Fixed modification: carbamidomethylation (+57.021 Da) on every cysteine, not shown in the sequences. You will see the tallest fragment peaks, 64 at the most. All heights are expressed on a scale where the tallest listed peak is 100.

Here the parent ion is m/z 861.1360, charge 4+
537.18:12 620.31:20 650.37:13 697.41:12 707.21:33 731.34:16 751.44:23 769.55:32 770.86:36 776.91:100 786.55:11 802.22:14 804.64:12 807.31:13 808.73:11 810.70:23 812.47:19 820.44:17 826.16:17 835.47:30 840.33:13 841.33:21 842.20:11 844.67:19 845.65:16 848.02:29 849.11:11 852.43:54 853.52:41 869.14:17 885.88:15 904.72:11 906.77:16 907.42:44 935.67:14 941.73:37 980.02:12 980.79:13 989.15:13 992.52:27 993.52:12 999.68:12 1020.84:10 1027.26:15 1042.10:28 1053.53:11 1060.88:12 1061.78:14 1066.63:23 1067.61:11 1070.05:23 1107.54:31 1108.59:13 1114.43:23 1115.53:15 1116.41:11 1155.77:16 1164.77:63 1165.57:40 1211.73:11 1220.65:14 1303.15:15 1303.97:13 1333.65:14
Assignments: {"620.31": "y6", "707.21": "y7 +S", "820.44": "y8 +L", "907.42": "y9 +S", "1066.63": "y19 2+", "1164.77": "y21 2+ +PV", "776.91": "y21 3+", "1114.43": "b9", "1211.73": "b20 2+", "941.73": "b24 3+", "1115.53": "b9 isotope"}
Ranking: {"LCEHNDPFTPVTQECLDEHVLSLSDGEGSR": "high, 90%"}
Mods: only the fixed ones; Monoisotopic mass: 3440.5249 Da; Mass error: -2.9 ppm; Intensity explained: 29%; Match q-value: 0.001; Precursor neutral mass: 3440.515 Da; Order not fixed by the main ion series: L1-T9, P10-V11, T12-V20, D25-R30

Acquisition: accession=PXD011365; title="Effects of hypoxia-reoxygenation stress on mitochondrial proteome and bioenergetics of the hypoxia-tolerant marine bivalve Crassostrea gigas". The origin of the sample is Magallana gigas. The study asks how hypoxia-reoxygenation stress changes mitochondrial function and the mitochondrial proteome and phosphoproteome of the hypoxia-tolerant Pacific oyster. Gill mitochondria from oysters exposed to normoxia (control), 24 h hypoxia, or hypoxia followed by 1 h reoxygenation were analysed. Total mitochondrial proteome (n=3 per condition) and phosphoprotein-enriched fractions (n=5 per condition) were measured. Experimental condition: material: gill mitochondria; extract: phosphoprotein-enriched mitochondrial proteins. Digestion was done with trypsin. Fragment tolerance: 0.5 m/z.